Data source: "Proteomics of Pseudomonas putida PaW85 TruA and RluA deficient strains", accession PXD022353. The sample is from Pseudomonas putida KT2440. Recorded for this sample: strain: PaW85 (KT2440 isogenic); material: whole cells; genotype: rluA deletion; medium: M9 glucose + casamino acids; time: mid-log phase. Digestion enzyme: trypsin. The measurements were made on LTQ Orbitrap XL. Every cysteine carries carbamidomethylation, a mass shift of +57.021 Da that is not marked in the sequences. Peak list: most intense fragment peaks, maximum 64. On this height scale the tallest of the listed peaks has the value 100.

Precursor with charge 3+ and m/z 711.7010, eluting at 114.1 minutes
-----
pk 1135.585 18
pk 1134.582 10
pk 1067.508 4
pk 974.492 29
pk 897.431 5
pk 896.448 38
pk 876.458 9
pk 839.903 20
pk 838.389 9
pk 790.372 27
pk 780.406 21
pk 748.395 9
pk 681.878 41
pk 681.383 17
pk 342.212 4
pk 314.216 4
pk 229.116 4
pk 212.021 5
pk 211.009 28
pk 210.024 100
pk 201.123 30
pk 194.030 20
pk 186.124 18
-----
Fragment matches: y7 = 748.395 | y8 +Q = 876.458 | y14++ = 790.372 | y15++ +V = 839.903 | y16++ +L = 896.448 | y18++ +GV = 974.492 | b2 +GK = 186.124 | b4 +GV = 342.212 | a4 = 314.216
Match: GKGVLVTMNDEIQSGRDVSK - strong, 90%
Elemental formula: C88H153N27O32S
Theoretical neutral mass: 2132.0896 Da
Mass error: -3.9 ppm
Explained intensity: 34%
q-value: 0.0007
Protein's organism: Pseudomonas putida
Neutral mass: 2132.081 Da